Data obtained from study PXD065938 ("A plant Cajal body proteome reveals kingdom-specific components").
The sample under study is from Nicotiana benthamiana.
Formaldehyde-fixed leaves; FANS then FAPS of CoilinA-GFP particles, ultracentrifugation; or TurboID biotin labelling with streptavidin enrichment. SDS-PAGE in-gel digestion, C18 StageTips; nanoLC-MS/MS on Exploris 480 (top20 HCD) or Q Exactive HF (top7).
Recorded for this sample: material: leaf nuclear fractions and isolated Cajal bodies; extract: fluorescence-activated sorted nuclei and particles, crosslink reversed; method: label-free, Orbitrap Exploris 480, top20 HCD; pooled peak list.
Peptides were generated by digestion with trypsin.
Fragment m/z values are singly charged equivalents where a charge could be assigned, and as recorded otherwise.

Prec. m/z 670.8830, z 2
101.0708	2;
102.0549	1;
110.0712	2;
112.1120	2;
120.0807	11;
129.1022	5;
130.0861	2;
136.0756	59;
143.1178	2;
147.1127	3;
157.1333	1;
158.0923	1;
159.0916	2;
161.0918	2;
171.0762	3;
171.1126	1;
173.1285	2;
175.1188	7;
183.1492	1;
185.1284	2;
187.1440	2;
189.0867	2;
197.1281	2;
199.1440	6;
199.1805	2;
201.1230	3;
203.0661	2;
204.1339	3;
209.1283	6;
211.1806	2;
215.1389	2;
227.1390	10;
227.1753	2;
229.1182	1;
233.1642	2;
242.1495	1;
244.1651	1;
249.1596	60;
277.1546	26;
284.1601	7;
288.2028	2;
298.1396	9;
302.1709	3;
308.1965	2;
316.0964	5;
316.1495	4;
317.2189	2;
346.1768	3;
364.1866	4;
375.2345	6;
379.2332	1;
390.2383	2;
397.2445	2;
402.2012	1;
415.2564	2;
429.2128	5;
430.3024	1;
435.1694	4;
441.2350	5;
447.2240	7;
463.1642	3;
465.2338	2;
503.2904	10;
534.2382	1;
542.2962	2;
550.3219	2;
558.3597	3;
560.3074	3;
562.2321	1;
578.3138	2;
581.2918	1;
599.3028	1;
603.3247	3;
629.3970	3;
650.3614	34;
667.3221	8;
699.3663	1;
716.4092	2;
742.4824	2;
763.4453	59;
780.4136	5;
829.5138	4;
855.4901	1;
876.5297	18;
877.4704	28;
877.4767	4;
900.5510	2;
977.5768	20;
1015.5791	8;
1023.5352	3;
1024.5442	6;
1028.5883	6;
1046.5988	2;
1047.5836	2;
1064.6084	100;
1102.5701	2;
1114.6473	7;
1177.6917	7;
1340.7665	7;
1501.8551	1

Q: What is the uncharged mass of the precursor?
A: From (m/z − 1.00728) × 2 we get 1339.751 Da.

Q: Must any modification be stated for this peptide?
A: No, nothing to report.

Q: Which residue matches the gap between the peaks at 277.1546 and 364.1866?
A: The spacing of 87.0320 matches serine (S), whose residue mass is 87.0320.

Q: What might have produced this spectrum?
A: YLSTILFQSIR
Est. probability: 99%

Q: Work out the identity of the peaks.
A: y1 at 175.1188, y2 at 288.2028, y3 at 375.2345, y4 at 503.2904, y5 at 650.3614, y6 at 763.4453, y7 at 876.5297, y8 at 977.5768, y9 at 1064.6084, y10 at 1177.6917, b2 at 277.1546, b3 at 364.1866, b4 at 465.2338, b5 at 578.3138, y1-NH3 at 158.0923, y9-H2O at 1046.5988, y9-NH3 at 1047.5836, b3-H2O at 346.1768, b4-H2O at 447.2240, b5-H2O at 560.3074, a2 at 249.1596, a5 at 550.3219, internal ST-CO at 161.0918, internal ST-H2O at 171.0762, internal LS-CO at 173.1285, internal TI-CO at 187.1440, internal ST at 189.0867, internal TI-H2O at 197.1281, internal IL-CO at 199.1805, internal LS at 201.1230, internal TI at 215.1389, internal IL at 227.1753, internal LST-H2O at 284.1601, internal LST at 302.1709, internal LSTI at 415.2564, immonium Q at 101.0708, immonium F at 120.0807, immonium Y at 136.0756

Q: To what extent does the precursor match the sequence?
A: The computed m/z is 670.8823; the error is therefore +1.1 ppm.